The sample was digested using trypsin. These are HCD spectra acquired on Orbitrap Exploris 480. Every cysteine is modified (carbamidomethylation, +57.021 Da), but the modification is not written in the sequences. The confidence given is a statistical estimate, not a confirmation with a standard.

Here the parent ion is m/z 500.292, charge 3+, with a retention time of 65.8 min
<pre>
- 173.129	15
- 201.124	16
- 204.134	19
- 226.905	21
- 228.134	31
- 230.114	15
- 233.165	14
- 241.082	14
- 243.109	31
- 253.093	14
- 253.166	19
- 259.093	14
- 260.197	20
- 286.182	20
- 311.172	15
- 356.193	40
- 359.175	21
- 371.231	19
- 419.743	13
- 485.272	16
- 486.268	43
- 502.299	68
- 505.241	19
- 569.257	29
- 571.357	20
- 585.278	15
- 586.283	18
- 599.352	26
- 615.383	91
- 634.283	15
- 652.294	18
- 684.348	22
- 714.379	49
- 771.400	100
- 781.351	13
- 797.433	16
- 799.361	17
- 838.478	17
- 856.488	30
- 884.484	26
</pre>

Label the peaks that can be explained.
260.197 y2+ +LK | 502.299 y4+ +NQ | 615.383 y5+ +L | 486.268 b4+ | 599.352 b5+ +L | 714.379 b6+ +D | 771.400 b7+ +G | 884.484 b8+ +L | 371.231 y3-NH3+ | 485.272 y4-NH3+ | 253.166 b2-NH3+ | 571.357 a5+ | 856.488 a8+ | 173.129 internal SL-CO | 201.124 internal SL | 228.134 internal LN | 243.109 internal NQ | 356.193 internal LNQ

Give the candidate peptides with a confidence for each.
LRQ[+0.9840]SLDGLLNQLK, probability 95%

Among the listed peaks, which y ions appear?
y2, y4 and y5.

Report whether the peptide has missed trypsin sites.
Missed cleavages: 1; C-terminal to R2.